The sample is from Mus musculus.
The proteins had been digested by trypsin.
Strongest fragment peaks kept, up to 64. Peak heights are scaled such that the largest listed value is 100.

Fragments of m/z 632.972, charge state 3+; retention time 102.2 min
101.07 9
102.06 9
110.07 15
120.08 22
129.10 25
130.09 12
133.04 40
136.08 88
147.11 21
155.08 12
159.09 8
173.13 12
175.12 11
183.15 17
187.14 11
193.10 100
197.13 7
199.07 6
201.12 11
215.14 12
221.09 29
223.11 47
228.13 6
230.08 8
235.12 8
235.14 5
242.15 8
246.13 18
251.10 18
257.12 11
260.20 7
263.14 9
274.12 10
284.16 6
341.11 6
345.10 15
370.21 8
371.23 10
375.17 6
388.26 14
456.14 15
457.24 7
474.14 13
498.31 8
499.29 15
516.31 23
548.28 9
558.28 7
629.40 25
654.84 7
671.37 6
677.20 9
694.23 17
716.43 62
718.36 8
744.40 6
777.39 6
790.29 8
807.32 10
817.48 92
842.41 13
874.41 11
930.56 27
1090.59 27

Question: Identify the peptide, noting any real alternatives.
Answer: {"GYEDNDIC[Carbamidomethyl]ITSLQQIK": "99%"}

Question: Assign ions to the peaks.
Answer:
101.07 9 immonium Q
102.06 9 immonium E
110.07 15 unknown
120.08 22 unknown
129.10 25 y1-H2O
130.09 12 y1-NH3
133.04 40 immonium C(cam)
136.08 88 immonium Y
147.11 21 y1
155.08 12 unknown
159.09 8 unknown
173.13 12 SL-CO internal
175.12 11 unknown
183.15 17 unknown
187.14 11 IT-CO internal
193.10 100 a2
197.13 7 IT-H2O internal
199.07 6 unknown
201.12 11 SL internal
215.14 12 IT internal
221.09 29 b2
223.11 47 unknown
228.13 6 unknown
230.08 8 DN internal
235.12 8 unknown
235.14 5 unknown
242.15 8 LQ internal
246.13 18 IC[Carbamidomethyl]-CO internal
251.10 18 unknown
257.12 11 QQ internal
260.20 7 y2
263.14 9 unknown
274.12 10 IC[Carbamidomethyl] internal
284.16 6 unknown
341.11 6 unknown
345.10 15 DND internal
370.21 8 LQQ internal
371.23 10 y3-NH3
375.17 6 C[Carbamidomethyl]IT internal
388.26 14 y3
456.14 15 unknown
457.24 7 SLQQ internal
474.14 13 EDND internal
498.31 8 unknown
499.29 15 y4-NH3
516.31 23 y4
548.28 9 unknown
558.28 7 unknown
629.40 25 y5
654.84 7 unknown
671.37 6 unknown
677.20 9 b6-NH3
694.23 17 b6
716.43 62 y6
718.36 8 unknown
744.40 6 unknown
777.39 6 unknown
790.29 8 b7-NH3
807.32 10 b7
817.48 92 y7
842.41 13 unknown
874.41 11 unknown
930.56 27 y8
1090.59 27 y9

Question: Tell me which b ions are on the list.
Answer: b2, b6 and b7.

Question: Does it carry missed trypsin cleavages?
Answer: None present.